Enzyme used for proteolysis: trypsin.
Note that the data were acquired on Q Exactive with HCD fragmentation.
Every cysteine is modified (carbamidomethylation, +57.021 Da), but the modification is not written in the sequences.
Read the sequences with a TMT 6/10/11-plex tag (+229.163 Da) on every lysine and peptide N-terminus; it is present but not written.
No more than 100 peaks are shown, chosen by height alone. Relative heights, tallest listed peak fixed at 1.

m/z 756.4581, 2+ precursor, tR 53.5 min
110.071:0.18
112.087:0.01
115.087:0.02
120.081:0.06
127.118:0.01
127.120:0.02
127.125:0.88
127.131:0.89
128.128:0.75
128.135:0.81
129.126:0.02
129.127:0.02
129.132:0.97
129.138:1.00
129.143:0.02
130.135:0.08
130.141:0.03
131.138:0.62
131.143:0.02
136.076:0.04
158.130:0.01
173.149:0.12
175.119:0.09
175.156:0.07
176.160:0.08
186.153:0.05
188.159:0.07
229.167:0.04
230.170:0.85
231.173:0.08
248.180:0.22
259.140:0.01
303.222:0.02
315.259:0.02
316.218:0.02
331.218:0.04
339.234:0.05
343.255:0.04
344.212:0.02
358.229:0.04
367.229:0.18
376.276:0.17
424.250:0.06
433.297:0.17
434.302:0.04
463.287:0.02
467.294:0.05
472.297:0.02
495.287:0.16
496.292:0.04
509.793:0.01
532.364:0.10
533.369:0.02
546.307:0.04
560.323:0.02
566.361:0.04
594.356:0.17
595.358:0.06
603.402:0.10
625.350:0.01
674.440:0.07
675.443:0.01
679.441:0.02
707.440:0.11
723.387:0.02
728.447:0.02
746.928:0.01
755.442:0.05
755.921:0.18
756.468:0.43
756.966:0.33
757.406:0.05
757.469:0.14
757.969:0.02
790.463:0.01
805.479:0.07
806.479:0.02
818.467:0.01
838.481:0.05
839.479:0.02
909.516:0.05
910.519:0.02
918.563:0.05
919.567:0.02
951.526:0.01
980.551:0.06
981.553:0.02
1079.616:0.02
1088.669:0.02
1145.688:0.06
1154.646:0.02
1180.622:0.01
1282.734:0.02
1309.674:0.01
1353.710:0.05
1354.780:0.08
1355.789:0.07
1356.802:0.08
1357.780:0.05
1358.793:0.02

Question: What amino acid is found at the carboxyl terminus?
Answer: K, lysine.

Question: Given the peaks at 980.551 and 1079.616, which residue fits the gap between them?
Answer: The gap amounts to 99.065; the matching residue is valine (V) at residue mass 99.068.

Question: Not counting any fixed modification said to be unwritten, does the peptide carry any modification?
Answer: No, none.

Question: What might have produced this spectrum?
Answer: HGAVIMAAVGK [secure]

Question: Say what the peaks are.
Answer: 376.276 [y1], 433.297 [y2], 532.364 [y3], 603.402 [y4], 674.440 [y5], 805.479 [y6], 918.563 [y7], 1088.669 [y9], 1145.688 [y10], 367.229 [b1], 424.250 [b2], 495.287 [b3], 594.356 [b4], 707.440 [b5], 838.481 [b6], 909.516 [b7], 980.551 [b8], 1079.616 [b9], 339.234 [a1], 467.294 [a3], 566.361 [a4], 679.441 [a5], 110.071 [imm(H)], 230.170 [cleaved tag], 127.120 [reporter], 127.125 [reporter], 127.131 [reporter], 128.128 [reporter], 128.135 [reporter], 129.126 [reporter], 129.127 [reporter], 129.132 [reporter], 129.138 [reporter], 129.143 [reporter], 130.135 [reporter], 130.141 [reporter], 131.138 [reporter], 131.143 [reporter], 231.173 [cleaved tag M+1], 434.302 [y2 M+1], 496.292 [b3 M+1], 533.369 [y3 M+1], 595.358 [b4 M+1], 675.443 [y5 M+1], 806.479 [y6 M+1], 839.479 [b6 M+1], 910.519 [b7 M+1], 919.567 [y7 M+1], 981.553 [b8 M+1]

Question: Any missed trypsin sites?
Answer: None were missed.

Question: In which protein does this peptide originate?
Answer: Hemoglobin subunit alpha-B (LOC109201896, A0A669CKH1), residues 60 to 70.

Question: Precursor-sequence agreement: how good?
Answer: Using the theoretical m/z of 756.4603, one obtains an error of -2.8 ppm.

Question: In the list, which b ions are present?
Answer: b1, b2, b3, b4, b5, b6, b7, b8 and b9.